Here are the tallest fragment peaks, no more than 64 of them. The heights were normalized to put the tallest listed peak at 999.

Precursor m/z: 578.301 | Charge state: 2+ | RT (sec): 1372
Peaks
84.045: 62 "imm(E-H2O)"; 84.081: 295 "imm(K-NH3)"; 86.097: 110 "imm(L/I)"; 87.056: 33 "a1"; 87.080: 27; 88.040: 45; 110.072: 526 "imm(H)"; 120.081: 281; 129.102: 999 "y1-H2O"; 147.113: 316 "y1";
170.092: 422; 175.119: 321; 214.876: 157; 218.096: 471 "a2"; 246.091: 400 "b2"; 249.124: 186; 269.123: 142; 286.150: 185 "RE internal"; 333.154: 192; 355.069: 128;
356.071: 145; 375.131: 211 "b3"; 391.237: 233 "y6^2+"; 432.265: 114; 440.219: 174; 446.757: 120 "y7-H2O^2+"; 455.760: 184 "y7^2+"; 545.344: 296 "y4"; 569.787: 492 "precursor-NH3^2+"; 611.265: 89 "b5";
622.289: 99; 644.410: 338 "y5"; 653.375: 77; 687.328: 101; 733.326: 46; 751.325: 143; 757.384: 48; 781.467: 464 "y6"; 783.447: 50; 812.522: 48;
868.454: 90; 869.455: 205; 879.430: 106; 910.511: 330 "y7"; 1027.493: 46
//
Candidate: NMEHVLREK
Probability: 0.99
Elemental formula: C48H82N16O15S
Intensity explained: 64%
Bonds covered: 5 of 8
Order taken from the database: N1-M2, L6-E8

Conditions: The sample was taken from Mus musculus. The sample: material: nuclear extract; extract: GFP-trap immunoprecipitate. Digestion enzyme: trypsin. Instrument and fragmentation method: Q Exactive HF-X, HCD.